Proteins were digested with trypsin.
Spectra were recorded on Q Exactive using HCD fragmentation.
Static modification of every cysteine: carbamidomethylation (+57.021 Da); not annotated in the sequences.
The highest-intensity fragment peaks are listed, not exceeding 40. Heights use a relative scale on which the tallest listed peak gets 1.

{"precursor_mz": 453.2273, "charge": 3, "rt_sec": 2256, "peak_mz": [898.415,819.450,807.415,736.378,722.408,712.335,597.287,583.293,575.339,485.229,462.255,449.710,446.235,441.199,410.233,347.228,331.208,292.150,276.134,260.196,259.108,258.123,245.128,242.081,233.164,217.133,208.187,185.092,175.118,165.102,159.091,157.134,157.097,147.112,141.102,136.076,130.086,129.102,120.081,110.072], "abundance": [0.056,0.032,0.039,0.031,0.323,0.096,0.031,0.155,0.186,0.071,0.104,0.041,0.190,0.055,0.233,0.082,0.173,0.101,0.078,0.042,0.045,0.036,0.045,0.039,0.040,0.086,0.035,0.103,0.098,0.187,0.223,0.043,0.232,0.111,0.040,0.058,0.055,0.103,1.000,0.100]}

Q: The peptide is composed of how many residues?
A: Its length is 11 residues.

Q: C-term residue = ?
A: The residue is arginine (R).

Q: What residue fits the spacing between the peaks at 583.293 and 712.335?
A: The gap equals 129.042 and corresponds to glutamate (E), which has a residue mass of 129.043.

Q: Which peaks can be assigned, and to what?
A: 120.081 immonium F; 157.097 internal-GV; 159.091 immonium W; 446.235 y4+; 331.208 y3+; 583.293 y5+; 129.102 internal-GV-CO; 292.150 y5++; 110.072 immonium H; 175.118 y1+; 712.335 y6+; 276.134 b2+; 485.229 y8++; 898.415 y7+; 441.199 y7-NH3++; 259.108 b2-NH3+; 449.710 y7++; 258.123 b2-H2O+; 597.287 y10-NH3++

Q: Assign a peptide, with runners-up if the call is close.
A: FQLAWEHN(+0.98)GVR - 99%

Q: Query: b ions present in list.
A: b2.

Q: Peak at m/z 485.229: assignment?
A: Peak m/z 485.229 -> y8++: the last 8 residues (AWEHNGVR), charge 2+.

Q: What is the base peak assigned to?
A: The peak at m/z 120.081 is the ion immonium F, which here means the immonium ion of phenylalanine.

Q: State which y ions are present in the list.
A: y1, y3, y4, y5, y6, y7 and y8.